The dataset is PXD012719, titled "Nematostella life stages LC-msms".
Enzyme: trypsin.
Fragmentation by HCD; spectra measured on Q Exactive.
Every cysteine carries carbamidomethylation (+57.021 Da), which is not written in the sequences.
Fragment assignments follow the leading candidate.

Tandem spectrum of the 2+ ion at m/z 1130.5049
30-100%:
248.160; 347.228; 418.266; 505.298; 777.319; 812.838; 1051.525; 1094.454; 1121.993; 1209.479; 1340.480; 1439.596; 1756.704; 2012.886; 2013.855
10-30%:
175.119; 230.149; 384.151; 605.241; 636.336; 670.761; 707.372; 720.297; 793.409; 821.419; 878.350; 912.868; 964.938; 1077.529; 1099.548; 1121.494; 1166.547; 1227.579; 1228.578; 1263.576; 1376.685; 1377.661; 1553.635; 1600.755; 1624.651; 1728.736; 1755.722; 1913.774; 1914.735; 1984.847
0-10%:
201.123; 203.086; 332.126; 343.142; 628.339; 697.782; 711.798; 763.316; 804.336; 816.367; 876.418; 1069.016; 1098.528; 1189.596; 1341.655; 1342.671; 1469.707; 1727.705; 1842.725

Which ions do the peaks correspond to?
248.160	y2 +TK
347.228	y3 +V
418.266	y4 +A
505.298	y5 +S
636.336	y6 +M
707.372	y7 +A
821.419	y8 +N
1051.525	y10 +MV
1166.547	y11 +D
1600.755	y14 +RYD
964.938	y17++ +QAE
203.086	b2 +MA
332.126	b3 +E
816.367	b7
1094.454	b9 +YD
1209.479	b10 +D
605.241	b10++
670.761	b11++ +M
1439.596	b12 +V
720.297	b12++
1553.635	b13 +N
777.319	b13++
1624.651	b14 +A
812.838	b14++
1755.722	b15 +M
878.350	b15++
1842.725	b16 +S
1913.774	b17 +A
230.149	y2-H2O
1263.576	y12-H2O
711.798	b12-NH3++
804.336	b14-NH3++
912.868	b16-H2O++
1727.705	a15
1121.494	precursor-H2O++
1121.993	precursor-NH3++
201.123	int(VT)

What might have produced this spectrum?
MAEQAERYDDMVNAMSAVTK - 99%

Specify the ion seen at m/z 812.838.
What appears at m/z 812.838 is b14++, namely the first 14 residues (MAEQAERYDDMVNA), charge 2+.

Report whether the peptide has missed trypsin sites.
Yes, 1: after R7.

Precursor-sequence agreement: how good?
The mass error is -0.8 ppm, as the calculated m/z is 1130.5058.

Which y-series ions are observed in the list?
y2, y3, y4, y5, y6, y7, y8, y10, y11, y14 and y17.